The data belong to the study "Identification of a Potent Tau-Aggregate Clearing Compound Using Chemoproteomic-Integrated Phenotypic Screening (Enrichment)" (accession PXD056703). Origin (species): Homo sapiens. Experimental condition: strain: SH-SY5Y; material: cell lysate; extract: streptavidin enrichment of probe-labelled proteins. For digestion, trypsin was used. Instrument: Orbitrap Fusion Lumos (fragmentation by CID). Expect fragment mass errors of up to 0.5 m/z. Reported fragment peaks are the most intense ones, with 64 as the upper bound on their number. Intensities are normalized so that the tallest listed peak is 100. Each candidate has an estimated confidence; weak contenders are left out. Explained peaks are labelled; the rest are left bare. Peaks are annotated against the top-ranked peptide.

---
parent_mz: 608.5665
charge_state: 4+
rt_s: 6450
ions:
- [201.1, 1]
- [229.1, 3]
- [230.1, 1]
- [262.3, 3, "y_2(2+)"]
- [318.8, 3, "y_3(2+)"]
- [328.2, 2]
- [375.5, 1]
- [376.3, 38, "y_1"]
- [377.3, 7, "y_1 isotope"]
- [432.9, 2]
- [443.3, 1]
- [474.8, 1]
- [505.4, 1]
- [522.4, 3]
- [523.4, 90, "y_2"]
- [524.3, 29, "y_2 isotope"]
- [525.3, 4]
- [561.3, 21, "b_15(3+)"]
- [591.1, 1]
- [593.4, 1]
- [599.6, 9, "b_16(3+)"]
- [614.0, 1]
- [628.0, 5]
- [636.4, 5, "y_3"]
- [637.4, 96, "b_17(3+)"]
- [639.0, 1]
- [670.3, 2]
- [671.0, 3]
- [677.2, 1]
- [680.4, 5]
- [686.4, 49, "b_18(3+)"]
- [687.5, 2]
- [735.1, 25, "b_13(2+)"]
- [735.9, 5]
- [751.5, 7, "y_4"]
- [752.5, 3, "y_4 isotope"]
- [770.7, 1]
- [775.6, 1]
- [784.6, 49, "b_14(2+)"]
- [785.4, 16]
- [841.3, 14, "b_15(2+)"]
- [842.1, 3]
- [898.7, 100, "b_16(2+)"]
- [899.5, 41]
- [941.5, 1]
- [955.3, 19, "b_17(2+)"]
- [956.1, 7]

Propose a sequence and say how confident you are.
NTHATTHNAYDLEVIDIFK[+229.1629] 99%

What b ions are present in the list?
b13, b14, b15, b16, b17 and b18.

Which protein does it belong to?
Poly [ADP-ribose] polymerase 1 (PARP1, P09874), residues 820 to 838.